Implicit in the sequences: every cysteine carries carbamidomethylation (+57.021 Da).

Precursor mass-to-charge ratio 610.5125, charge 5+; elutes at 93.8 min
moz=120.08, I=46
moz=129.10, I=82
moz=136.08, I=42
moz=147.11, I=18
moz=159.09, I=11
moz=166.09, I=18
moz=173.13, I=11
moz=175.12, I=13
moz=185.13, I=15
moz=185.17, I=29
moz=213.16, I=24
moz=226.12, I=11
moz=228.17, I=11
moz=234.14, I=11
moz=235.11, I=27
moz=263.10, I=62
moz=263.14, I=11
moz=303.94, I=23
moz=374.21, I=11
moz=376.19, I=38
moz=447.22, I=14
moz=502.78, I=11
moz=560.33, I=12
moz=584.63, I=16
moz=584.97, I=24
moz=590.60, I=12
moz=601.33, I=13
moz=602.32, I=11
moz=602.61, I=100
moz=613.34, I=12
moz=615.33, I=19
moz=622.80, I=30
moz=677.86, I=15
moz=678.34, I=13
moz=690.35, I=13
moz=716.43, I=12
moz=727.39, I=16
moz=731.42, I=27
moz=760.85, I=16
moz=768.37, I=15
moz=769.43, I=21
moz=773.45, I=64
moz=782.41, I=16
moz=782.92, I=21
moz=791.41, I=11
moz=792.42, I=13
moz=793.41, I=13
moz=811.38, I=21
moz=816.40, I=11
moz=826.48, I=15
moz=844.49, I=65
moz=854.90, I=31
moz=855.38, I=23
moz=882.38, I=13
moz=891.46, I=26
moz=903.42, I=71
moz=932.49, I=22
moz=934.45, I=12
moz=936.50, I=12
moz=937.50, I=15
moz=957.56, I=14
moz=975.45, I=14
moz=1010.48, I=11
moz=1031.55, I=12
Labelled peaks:
175.12 → y1+
882.38 → y7+
1010.48 → y8+
622.80 → y10++
760.85 → y12++
811.38 → y13++
854.90 → y14++
903.42 → y15++
602.61 → y15+++
769.43 → b7+
932.49 → b8+
1031.55 → b9+
120.08 → Imm-F
136.08 → Imm-Y
Suggested sequence: FKLPPGEYVLVPSTFEPHKDGDFCIR, high, 90%
Modifications: only the fixed ones; Elemental formula: C142H210N34O39S; Monoisotopic mass: 3047.5215 Da; Error: +1.5 ppm; Matched intensity: 31%; Cleavages seen: 11 of 25; Neutral mass: 3047.526 Da; Stretches of unproven order: F1-E7, L10-V11, F15-E16, P17-H18, D20-I25

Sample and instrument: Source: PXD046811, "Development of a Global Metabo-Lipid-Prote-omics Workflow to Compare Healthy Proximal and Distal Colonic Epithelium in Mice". Sample from Mus musculus. Experimental condition: genotype: wild type; health: healthy. Proteolysis was carried out with trypsin. Mass spectrometer Q Exactive HF-X, fragmentation HCD.